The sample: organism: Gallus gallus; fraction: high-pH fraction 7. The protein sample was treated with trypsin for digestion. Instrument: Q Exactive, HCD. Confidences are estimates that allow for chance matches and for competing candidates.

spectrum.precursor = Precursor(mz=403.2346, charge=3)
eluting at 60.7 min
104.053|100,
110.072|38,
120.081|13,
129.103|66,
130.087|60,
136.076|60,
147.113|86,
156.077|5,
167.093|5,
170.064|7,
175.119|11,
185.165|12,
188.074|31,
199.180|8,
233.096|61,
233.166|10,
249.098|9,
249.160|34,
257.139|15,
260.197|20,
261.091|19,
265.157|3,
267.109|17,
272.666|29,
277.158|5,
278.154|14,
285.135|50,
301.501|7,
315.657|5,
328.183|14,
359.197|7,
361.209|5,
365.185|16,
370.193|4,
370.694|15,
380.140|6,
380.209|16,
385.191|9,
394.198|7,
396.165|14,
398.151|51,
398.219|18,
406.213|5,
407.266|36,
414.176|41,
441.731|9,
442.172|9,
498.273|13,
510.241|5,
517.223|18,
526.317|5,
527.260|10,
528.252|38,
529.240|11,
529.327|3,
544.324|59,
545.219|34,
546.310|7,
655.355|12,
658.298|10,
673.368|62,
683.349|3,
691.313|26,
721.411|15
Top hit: VLIAAH[+57.0215]GNSLR
Est. probability: 25%
Also possible: VIIAAH[+57.0215]GNSLR, probability 10%; other, probability 65%
Measured neutral mass: 1206.682 Da
Assigned peaks for the first candidate: immonium H = 110.072 | y6^2+ = 370.694 | y9^2+ = 498.273 | a2 = 185.165 | y1 = 175.119 | y8^2+ = 441.731 | y7^2+ = 406.213